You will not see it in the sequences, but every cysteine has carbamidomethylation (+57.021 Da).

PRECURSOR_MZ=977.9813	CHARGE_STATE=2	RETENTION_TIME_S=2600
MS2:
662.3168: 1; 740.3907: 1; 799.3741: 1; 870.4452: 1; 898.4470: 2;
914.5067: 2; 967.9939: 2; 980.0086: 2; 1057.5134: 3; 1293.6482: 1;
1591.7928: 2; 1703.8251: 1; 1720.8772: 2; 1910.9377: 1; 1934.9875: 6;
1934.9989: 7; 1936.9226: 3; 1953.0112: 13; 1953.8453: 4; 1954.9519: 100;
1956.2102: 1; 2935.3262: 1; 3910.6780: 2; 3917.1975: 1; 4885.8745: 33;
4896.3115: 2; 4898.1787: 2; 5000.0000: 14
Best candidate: AYQAIDHVSTEVTYTTR
Est. probability: 90%
Theoretical neutral mass: 1953.9432 Da
Precursor error: +2.5 ppm
Intensity explained: 54%
Bond coverage: 5 of 16
Observed mass: 1953.948 Da
Fragment matches:
ion	m/z
y6+	740.3907
y9+	1057.5134
y11+	1293.6482
y15+	1720.8772
b6+	662.3168
b7+	799.3741
b8+	898.4470
y15-NH3+	1703.8251
a8+	870.4452
parent+	1954.9519

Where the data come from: Organism of origin: Adineta vaga. Sample details: material: whole animal soluble protein extract. Digestion: trypsin. Spectra were acquired on timsTOF Pro.